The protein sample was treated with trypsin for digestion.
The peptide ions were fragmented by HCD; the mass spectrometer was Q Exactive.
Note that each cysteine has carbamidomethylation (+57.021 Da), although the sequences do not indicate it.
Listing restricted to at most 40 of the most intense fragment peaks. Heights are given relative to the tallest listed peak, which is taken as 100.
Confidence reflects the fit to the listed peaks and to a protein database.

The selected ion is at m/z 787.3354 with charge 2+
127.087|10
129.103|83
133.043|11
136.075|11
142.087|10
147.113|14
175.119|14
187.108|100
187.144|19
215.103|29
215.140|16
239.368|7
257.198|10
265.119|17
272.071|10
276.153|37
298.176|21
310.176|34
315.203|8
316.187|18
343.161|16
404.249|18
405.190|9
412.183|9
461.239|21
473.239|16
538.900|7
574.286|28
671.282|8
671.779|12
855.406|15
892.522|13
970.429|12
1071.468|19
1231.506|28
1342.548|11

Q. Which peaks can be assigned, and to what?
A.
mz,ion
133.04,immonium C(cam)
187.11,a2
215.10,b2
257.20,internal KK
276.15,y2
343.16,b3
404.25,y3
671.28,y11-18^2+
671.78,y11-17^2+
855.41,y7
970.43,y8
1071.47,y9
1231.51,y10
1342.55,y11-17

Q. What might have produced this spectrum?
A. DVQCTDCGSFKKE
Estimated confidence: very strong, 99%

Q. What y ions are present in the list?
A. y2, y3, y7, y8, y9 and y10.

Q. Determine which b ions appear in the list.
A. b2 and b3.

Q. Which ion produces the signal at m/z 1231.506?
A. At m/z 1231.506 the ion is y10, which denotes the last 10 residues (CTDCGSFKKE), charge 1+.

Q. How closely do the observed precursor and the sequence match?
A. Calculation gives m/z 787.3347, hence an error of +0.9 ppm.